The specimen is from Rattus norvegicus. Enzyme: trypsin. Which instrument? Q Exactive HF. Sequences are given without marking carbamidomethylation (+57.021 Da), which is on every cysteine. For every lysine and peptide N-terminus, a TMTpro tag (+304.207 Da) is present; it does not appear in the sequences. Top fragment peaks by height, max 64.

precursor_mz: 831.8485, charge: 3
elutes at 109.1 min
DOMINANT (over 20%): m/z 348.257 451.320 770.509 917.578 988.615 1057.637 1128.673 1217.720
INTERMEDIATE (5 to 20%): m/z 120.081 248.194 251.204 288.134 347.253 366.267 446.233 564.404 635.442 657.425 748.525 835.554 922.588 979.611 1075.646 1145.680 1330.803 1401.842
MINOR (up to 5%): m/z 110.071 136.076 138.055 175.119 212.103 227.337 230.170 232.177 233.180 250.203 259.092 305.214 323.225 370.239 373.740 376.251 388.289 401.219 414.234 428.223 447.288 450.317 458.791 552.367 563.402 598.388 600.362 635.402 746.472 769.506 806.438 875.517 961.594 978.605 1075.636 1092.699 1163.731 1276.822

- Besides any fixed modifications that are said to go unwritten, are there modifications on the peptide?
  No reportable modification.

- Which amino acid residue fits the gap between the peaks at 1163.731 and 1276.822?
  Difference 113.091, in line with leucine or isoleucine (L/I) (residue mass 113.084).

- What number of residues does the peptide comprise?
  20 residues long.

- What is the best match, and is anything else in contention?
  AAPILFASAALALGSSLALK
Probability: 99%
Next best: none in contention

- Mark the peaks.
  120.081 (Imm-F) | 305.214 (tag ion) | 348.257 (a1) | 376.251 (b1) | 447.288 (b2) | 451.320 (y1) | 564.404 (y2) | 635.442 (y3) | 657.425 (b4) | 748.525 (y4) | 770.509 (b5) | 835.554 (y5) | 917.578 (b6) | 922.588 (y6) | 961.594 (y7-H2O) | 979.611 (y7) | 988.615 (b7) | 1057.637 (b8-H2O) | 1075.646 (b8) | 1092.699 (y8) | 1128.673 (b9-H2O) | 1163.731 (y9) | 1217.720 (b10) | 1276.822 (y10) | 1330.803 (b11) | 1401.842 (b12)

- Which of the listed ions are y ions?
  y1, y2, y3, y4, y5, y6, y7, y8, y9 and y10.

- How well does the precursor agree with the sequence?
  The error is +0.4 ppm relative to the theoretical m/z of 831.8482.